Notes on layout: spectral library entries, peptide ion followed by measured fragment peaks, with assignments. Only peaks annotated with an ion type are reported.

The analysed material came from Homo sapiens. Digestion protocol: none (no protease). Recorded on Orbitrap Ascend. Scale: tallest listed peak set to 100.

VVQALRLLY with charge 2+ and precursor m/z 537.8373
136.076 79 Imm-Y
171.149 40 a2
182.081 64 y1
327.202 25 b3
677.437 19 y5
748.474 45 y6
876.529 100 y7
Assignment confidence: 0.99

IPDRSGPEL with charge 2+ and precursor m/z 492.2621
132.102 2 y1
513.243 2 internal-PDRSG
610.295 3 internal-PDRSGP
658.352 3 y6
773.380 10 y7
852.422 19 b8
870.433 100 y8
983.514 10 parent
Assignment confidence: 0.99

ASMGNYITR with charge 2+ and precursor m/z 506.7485
136.076 20 Imm-Y
389.251 10 y3
427.714 8 y7^2
552.314 7 y4
666.358 14 y5
723.379 100 y6
854.415 54 y7
Assignment confidence: 0.99